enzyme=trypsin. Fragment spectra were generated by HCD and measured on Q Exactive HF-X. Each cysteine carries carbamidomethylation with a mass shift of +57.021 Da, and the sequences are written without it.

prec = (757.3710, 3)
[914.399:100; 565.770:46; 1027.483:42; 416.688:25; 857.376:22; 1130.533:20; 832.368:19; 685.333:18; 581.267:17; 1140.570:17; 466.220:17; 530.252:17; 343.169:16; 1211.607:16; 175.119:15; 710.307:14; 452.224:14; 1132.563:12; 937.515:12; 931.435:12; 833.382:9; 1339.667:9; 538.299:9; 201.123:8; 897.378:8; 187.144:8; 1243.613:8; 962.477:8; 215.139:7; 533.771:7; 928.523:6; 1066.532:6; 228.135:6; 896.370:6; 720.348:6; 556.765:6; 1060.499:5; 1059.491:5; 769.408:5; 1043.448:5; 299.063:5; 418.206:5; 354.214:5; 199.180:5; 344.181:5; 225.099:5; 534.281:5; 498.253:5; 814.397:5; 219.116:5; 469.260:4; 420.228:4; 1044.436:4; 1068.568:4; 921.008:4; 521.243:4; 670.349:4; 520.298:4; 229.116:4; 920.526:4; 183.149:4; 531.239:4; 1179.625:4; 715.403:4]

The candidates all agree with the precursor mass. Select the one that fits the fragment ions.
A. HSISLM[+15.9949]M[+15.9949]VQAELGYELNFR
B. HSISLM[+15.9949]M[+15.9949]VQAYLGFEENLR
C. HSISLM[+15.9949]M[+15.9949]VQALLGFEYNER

It is C, HSISLM[+15.9949]M[+15.9949]VQALLGFEYNER.

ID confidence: 99%
Explained peaks: 175.119 [y1] | 201.123 [internal SI] | 225.099 [b2] | 228.135 [internal VQ] | 343.169 [b6^2+] | 416.688 [b7^2+] | 418.206 [y3] | 466.220 [b8^2+] | 521.243 [b9-H2O^2+] | 530.252 [b9^2+] | 538.299 [b5] | 556.765 [b10-H2O^2+] | 565.770 [b10^2+] | 581.267 [y4] | 685.333 [b6] | 710.307 [y5] | 832.368 [b7] | 857.376 [y6] | 897.378 [y7-NH3] | 914.399 [y7] | 931.435 [b8] | 1027.483 [y8] | 1059.491 [b9] | 1060.499 [b9 M+1] | 1066.532 [b10-CH4SO] | 1130.533 [b10] | 1140.570 [y9] | 1179.625 [b11-CH4SO] | 1211.607 [y10] | 1243.613 [b11] | 1339.667 [y11]